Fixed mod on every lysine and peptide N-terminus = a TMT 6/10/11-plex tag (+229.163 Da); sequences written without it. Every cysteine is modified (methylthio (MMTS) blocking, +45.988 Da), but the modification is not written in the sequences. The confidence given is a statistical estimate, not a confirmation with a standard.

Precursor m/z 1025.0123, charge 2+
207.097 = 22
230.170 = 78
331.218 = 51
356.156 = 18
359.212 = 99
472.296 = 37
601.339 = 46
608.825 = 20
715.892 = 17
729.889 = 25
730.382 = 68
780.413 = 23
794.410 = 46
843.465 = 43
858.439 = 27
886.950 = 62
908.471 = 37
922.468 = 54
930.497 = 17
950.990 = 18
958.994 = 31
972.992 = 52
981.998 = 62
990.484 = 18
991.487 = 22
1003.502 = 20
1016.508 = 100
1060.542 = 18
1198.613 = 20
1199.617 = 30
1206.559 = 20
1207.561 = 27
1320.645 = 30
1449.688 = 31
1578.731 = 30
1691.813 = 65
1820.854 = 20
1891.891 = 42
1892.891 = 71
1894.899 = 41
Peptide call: ELEEISERLEEAGGATS, 0.99
Modified residues: only the fixed ones | Theoretical neutral mass: 2048.0112 Da | Precursor error: -0.6 ppm | Explained intensity: 41% | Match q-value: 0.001 | Stretches of unproven order: R8-A15, T16-S17
Ion assignments: 207.097 -> y_2+, 990.484 -> y_10+, 1206.559 -> y_12+, 359.212 -> b_1+, 472.296 -> b_2+, 601.339 -> b_3+, 730.382 -> b_4+, 843.465 -> b_5+, 930.497 -> b_6+, 1198.613 -> b_8-NH3+, 331.218 -> a_1+, 1016.508 -> prec-NH3++, 230.170 -> tag ion, 1207.561 -> y_12+ M+1

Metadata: Source species: Mus musculus. Sample conditions: strain: C57BL/6J; material: quadriceps muscle; extract: TiO2 phosphopeptide enrichment (acetyl-lysine flow-through); sex: female; mixed groups: young, aged, aged + Corylin, pooled reference. Digestion protease: trypsin. Instrument = Orbitrap Fusion Lumos.